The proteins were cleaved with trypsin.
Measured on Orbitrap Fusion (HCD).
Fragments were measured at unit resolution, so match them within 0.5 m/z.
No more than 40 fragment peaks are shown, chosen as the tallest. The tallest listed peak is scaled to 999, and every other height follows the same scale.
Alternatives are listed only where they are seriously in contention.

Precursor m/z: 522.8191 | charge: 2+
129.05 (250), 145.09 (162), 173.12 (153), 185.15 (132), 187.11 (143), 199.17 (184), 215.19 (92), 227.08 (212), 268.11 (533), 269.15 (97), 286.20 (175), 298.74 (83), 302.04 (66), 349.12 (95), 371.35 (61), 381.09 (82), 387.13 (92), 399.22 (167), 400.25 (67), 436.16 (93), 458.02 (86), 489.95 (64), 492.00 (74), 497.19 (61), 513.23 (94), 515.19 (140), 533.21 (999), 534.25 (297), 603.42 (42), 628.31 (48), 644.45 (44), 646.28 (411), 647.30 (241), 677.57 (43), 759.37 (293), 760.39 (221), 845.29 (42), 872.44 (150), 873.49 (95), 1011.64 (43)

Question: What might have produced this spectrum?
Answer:
#1 ATLLIPSTTK [0.99]

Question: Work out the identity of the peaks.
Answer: {"349.12": "y3", "436.16": "y4", "533.21": "y5", "646.28": "y6", "759.37": "y7", "872.44": "y8", "173.12": "b2", "286.20": "b3", "399.22": "b4", "129.05": "y1-H2O", "515.19": "y5-H2O", "628.31": "y6-H2O", "268.11": "b3-H2O", "381.09": "b4-H2O", "145.09": "a2", "534.25": "y5+i", "873.49": "y8+i"}

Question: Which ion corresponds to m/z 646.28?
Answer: What appears at m/z 646.28 is y6, namely the last 6 residues (IPSTTK), charge 1+.

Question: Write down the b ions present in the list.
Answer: b2, b3 and b4.